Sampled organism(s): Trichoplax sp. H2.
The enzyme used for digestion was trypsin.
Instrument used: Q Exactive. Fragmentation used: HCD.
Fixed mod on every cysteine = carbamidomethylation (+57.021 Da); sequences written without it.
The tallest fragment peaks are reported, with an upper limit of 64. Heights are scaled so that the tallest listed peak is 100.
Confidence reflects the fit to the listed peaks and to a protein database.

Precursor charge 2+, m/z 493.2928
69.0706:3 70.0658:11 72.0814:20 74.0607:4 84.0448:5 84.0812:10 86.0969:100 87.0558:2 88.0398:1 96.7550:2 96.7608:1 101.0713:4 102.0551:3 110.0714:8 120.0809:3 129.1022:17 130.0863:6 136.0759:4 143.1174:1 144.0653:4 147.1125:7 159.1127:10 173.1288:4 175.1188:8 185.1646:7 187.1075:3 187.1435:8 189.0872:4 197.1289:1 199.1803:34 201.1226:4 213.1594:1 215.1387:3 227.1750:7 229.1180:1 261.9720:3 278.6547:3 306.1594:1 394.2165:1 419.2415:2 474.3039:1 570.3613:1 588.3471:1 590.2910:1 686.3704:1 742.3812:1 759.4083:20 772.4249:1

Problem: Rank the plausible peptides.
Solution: IIGNNSIVR (0.99)

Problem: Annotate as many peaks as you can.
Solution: 175.12 y1, 474.30 y4, 588.35 y5, 759.41 y7, 227.18 b2, 742.38 y7-NH3, 199.18 a2, 173.13 internal SI-CO, 185.16 internal IV-CO, 201.12 internal SI, 213.16 internal IV, 72.08 Imm-V, 86.10 Imm-L/I, 87.06 Imm-N

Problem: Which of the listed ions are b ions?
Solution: b2.

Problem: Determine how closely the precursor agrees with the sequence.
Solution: m/z calculated: 493.2931. Resulting error: -0.6 ppm.

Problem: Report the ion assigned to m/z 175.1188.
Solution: The m/z 175.1188 peak is y1, meaning the last residue (R), charge 1+.